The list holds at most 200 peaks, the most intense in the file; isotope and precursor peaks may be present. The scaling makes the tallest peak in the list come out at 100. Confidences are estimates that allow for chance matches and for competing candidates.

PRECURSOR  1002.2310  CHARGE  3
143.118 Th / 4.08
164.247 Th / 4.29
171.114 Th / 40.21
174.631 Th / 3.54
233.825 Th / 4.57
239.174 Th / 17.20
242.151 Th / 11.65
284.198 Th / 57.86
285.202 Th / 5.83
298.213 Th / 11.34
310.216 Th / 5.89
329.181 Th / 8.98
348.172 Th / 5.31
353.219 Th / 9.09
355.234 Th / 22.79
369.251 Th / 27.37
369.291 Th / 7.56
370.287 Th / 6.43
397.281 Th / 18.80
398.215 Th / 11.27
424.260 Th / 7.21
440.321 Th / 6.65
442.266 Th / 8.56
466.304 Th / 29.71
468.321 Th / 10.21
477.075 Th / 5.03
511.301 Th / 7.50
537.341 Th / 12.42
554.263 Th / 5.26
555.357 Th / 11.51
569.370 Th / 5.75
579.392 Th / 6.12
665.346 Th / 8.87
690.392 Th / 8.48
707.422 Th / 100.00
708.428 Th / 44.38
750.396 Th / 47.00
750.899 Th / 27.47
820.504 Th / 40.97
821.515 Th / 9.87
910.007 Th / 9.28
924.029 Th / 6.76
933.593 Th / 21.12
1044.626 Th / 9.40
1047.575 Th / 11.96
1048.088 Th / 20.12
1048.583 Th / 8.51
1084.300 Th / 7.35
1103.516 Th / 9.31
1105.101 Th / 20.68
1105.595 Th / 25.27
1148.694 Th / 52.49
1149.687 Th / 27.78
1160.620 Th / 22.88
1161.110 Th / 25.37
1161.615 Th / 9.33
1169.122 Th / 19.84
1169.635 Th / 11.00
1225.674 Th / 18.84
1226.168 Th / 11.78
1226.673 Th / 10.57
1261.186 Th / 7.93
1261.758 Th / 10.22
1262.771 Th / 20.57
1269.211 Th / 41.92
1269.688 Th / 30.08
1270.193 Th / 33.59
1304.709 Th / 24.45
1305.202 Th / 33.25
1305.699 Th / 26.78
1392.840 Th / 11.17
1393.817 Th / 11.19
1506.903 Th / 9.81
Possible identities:
1. VALLASLQDGAFQNALMISQLLPVLNHK: high
Molecular formula: C136H226N36O38S
Calculated mass: 3003.6579 Da
Backbone bonds with an ion: 16 of 27
Protein: Transcobalamin-2 (TCN2, P20062)
Protein's organism: Homo sapiens
Precursor neutral mass: 3003.671 Da
Order taken from the database: V1-A2, G10-F12, Q13-M17, S19-Q20, P23-V24, N26-K28
Explained peaks: y6 at 707.422, b3 at 284.198, y10 at 1148.694, y6+i at 708.428, y23(2+) at 1269.211, y7 at 820.504, b2 at 171.114, y24(2+)+i at 1305.202, y10+i at 1149.687, int. ALLA at 369.251, y24(2+)+2i at 1305.699, y20(2+)+i at 1105.595, y24(2+) at 1304.709, y21-NH3(2+) at 1160.620, int. QLL at 355.234, y8 at 933.593, y20(2+) at 1105.101, y21(2+) at 1169.122, y22(2+) at 1225.674, b4 at 397.281, b6-H2O at 537.341, y19(2+) at 1047.575, y22(2+)+i at 1226.168, int. LQ at 242.151, b6 at 555.357, int. ALL at 298.213, y3 at 398.215, y22(2+)+2i at 1226.673, y11 at 1261.758, b5 at 468.321, y9-NH3 at 1044.626, y16(2+) at 910.007, int. SLQ at 329.181, int. ISQL at 442.266, y6-NH3 at 690.392, y4 at 511.301, int. PVLN at 424.260, int. LPV at 310.216, b3+i at 285.202, a2 at 143.118

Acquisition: Sample from Homo sapiens. Proteolysis: trypsin. Note that fragmentation was by HCD.